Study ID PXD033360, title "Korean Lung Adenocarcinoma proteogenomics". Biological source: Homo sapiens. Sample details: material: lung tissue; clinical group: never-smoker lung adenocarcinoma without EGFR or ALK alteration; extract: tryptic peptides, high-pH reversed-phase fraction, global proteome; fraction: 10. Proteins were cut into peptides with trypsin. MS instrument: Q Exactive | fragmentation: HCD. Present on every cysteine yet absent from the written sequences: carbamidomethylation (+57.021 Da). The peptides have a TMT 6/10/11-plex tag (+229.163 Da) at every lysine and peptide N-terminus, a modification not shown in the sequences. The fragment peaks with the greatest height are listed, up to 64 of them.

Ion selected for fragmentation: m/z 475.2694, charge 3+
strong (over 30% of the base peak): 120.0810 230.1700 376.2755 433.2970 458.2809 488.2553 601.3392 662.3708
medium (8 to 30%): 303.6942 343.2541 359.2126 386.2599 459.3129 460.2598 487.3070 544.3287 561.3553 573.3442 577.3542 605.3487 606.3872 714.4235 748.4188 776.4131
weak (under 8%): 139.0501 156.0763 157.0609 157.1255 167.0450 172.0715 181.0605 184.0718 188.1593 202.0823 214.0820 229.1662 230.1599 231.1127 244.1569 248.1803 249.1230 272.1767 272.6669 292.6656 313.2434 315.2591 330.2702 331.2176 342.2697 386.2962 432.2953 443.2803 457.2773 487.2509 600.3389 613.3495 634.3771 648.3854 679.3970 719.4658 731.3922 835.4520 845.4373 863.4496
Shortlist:
1. LDFGNSQGK [0.99]
Mods: only the fixed ones; Chemical formula: C57[13C]8H104N14[15N]2O19; Calculated mass: 1422.7873 Da; Explained intensity: 63%; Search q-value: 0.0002; Protein match: Gamma-glutamylcyclotransferase (GGCT, O75223); Organism: Homo sapiens; Residues whose order the peaks leave open: none
Matched peaks: imm F = 120.0810, internal GN = 172.0715, internal NS-18 = 184.0718, internal NS = 202.0823, whole tag = 230.1700, y3-17(2+) = 272.6669, a1 = 315.2591, b1 = 343.2541, y1 = 376.2755, y2 = 433.2970, b2 = 458.2809, y3-17 = 544.3287, y3 = 561.3553, a3 = 577.3542, b3 = 605.3487, a4 = 634.3771, y4 = 648.3854, b4 = 662.3708, a5 = 748.4188, b5 = 776.4131, a6 = 835.4520, b6-18 = 845.4373, b6 = 863.4496